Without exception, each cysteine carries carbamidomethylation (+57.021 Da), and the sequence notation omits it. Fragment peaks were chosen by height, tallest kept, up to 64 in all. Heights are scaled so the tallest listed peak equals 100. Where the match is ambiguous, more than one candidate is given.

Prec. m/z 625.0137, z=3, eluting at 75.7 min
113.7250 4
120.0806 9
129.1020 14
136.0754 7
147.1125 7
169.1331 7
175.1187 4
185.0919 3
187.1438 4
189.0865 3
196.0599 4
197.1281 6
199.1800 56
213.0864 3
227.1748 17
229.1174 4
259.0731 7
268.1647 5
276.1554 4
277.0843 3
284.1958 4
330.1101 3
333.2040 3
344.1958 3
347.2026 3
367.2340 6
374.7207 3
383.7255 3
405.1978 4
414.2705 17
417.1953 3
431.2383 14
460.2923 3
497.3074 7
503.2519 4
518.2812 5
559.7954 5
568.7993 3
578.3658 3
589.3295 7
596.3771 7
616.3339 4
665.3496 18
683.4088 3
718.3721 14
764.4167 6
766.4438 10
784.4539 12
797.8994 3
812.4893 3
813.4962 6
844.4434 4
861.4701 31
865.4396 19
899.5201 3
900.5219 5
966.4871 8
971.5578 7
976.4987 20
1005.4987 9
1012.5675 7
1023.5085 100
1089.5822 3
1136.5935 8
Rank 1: KTPVAVSTIDPVFIEEK [high]
Elemental formula: C86H141N19O27 | Calculated monoisotopic mass: 1872.0244 Da | Precursor mass error: -2.8 ppm | Matched intensity: 36% | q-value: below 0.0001 | Neutral mass: 1872.019 Da
What each peak is: 147.11 (y1); 276.16 (y2); 405.20 (y3); 518.28 (y4); 665.35 (y5); 764.42 (y6); 861.47 (y7); 431.24 (y7^2+); 976.50 (y8); 1089.58 (y9); 497.31 (b5); 596.38 (b6); 683.41 (b7); 784.45 (b8); 1012.57 (b10); 129.10 (y1-H2O); 844.44 (y7-NH3); 578.37 (b6-H2O); 333.20 (b7-H2O^2+); 766.44 (b8-H2O); 383.73 (b8-H2O^2+); 268.16 (internal PVA); 344.20 (internal PVF); 367.23 (internal PVAV); 417.20 (internal STID); 120.08 (immonium F)
Further peaks fit a co-eluting peptide: IIGTFEEITAR (2+, m/z 625.35): 175.12 (y1); 227.17 (b2); 284.20 (b3); 347.20 (y3); 589.33 (y5); 718.37 (y6); 865.44 (y7); 966.49 (y8); 1023.51 (y9); 1136.59 (y10)

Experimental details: The protease here was trypsin. Mass spectrometer: Orbitrap Exploris 480. Fragmentation method: HCD.